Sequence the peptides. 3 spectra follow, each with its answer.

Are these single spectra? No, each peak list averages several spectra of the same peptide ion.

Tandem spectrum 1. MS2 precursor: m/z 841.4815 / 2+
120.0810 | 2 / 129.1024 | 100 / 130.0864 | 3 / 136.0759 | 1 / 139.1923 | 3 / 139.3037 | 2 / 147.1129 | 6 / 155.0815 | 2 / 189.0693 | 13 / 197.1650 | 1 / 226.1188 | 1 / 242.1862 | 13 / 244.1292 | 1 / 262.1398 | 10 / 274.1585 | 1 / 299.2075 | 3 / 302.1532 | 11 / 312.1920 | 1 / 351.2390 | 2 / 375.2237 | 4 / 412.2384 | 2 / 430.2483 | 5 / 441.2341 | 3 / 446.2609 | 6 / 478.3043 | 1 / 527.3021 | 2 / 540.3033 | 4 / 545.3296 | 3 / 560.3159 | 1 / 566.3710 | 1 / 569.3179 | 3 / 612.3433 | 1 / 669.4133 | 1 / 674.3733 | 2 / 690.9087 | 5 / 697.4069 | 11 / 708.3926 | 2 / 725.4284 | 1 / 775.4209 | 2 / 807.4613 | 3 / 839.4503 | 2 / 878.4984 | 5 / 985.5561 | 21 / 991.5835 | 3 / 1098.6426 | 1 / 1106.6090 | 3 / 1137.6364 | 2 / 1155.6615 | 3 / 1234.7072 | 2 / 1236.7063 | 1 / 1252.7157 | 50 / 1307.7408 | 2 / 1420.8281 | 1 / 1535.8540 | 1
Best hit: MGLKPGIPLTEVAIDK
Confidence: high
Elemental formula: C76H132N18O22S
From protein: 3-isopropylmalate dehydratase large subunit (leuC, P0A6A6)
Peaks accounted for: y1 +K 147.11, y2 +D 262.14, y3 +I 375.22, y4 +A 446.26, y5 +V 545.33, y6 +E 674.37, y7 +T 775.42, y9 +PL 985.56, y10 +I 1098.64, y11 +G 1155.66, y12 +P 1252.72, y13(2+) +K 690.91, b2 +MG 189.07, b3 +L 302.15, b4 +K 430.25, b5 +P 527.30, b7 +GI 697.41, b11 1137.64, b11(2+) 569.32, b12 +V 1236.71, b13 +A 1307.74, b14 +I 1420.83, b15 +D 1535.85, y1-18 129.10, y1-17 130.09, y2-18 244.13, y12-18 1234.71, b4-18 412.24, b11-18(2+) 560.32, a3 274.16, a7 669.41, int(PG) 155.08, int(LK) 242.19, int(GLK) 299.21, int(PLT) 312.19, int(PLTE) 441.23, int(PGIPL) 478.30, int(PLTEV) 540.30

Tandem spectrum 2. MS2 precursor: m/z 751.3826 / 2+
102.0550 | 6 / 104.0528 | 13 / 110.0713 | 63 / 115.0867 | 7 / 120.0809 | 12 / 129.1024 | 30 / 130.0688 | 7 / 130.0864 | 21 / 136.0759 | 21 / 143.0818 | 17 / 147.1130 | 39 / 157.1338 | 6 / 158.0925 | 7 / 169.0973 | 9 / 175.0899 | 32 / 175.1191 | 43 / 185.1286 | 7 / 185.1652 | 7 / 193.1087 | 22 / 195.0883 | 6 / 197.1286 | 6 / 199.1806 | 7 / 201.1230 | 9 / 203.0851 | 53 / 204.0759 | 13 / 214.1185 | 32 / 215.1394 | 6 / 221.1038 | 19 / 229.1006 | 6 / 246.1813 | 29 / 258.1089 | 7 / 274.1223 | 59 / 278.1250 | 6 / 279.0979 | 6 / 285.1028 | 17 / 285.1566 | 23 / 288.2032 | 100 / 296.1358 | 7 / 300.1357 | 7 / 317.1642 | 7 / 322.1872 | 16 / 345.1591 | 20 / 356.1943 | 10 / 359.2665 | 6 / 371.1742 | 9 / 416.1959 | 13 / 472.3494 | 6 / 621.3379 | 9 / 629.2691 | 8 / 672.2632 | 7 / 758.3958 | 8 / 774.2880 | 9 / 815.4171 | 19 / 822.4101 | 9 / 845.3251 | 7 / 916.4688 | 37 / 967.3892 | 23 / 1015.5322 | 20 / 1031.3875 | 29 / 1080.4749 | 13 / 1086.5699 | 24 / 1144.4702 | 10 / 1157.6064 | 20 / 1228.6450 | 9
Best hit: MAAAAAVTGHFADIR
Confidence: high
Elemental formula: C65H104N20O19S
From protein: 3-isopropylmalate dehydratase large subunit (leuC, P0A6A6)
Peaks accounted for: y1 +R 175.12, y2 +I 288.20, y5 +FAD 621.34, y6 +H 758.40, y7 +G 815.42, y8 +T 916.47, y9 +V 1015.53, y10 +A 1086.57, y11 +A 1157.61, y12 +A 1228.65, b2 +MA 203.09, b3 +A 274.12, b4 +A 345.16, b5 +A 416.20, y1-17 158.09, a2 175.09, a4 317.16, int(AA-28) 115.09, int(AA) 143.08, int(GH) 195.09, int(VT) 201.12, int(AAA) 214.12, int(TGH-18) 278.13, int(AAAA) 285.16, int(TGH) 296.14, imm(M) 104.05, imm(H) 110.07, imm(F) 120.08

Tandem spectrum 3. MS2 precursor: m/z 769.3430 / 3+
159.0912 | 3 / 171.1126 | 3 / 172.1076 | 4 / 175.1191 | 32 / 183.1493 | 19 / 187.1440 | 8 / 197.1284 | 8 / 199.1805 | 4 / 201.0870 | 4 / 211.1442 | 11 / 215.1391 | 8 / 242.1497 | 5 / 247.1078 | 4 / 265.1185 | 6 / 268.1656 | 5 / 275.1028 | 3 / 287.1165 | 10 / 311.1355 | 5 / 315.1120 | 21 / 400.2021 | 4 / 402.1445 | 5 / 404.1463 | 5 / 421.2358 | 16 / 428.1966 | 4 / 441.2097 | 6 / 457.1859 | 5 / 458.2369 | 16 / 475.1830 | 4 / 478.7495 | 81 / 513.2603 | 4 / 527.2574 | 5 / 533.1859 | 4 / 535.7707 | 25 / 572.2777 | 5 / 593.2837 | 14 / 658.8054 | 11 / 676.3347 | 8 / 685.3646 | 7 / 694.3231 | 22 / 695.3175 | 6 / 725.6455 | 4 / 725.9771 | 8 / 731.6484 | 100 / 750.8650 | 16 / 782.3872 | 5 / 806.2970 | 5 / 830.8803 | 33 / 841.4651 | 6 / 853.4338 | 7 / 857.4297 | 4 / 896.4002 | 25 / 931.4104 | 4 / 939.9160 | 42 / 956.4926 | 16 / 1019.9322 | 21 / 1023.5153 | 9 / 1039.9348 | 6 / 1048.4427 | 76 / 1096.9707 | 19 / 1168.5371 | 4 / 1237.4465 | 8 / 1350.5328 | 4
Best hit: LPGC(+57.02)SMC(+57.02)LAMNN(+0.98)DRLNPGER
Confidence: fairly high
Competing matches: LPGC(+57.02)SMC(+57.02)LAMN(+0.98)NDRLNPGER - very low
Elemental formula: C91H152N30O32S4
From protein: 3-isopropylmalate dehydratase large subunit (leuC, P0A6A6)
Peaks accounted for (first sequence): y1 +R 175.12, y4 +PGE 458.24, y5 +N 572.28, y6 +L 685.36, y7 +R 841.47, y7(2+) 421.24, y8 +D 956.49, y8(2+) 478.75, y10(2+) +NN(+0.98) 593.28, y11(2+) +M 658.81, y12(2+) +A 694.32, y13(2+) +L 750.87, y14(2+) +C(+57.02) 830.88, y15(2+) +M 896.40, y16(2+) +S 939.92, y17(2+) +C(+57.02) 1019.93, y18(2+) +G 1048.44, y19(2+) +P 1096.97, y19(3+) 731.65, b2 +LP 211.14, b3 +G 268.17, b4 +C(+57.02) 428.20, b7 +SMC(+57.02) 806.30, b12 1350.53, y4-17 441.21, y9-18(2+) 527.26, y10-17 1168.54, y16-17(2+) 931.41, y18-17(2+) 1039.93, a2 183.15, a4 400.20, int(PGC(+57.02)) 315.11, int(PGC(+57.02)S) 402.14, int(PGC(+57.02)SM) 533.19

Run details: Biological source: Escherichia coli. Acquired with HCD fragmentation.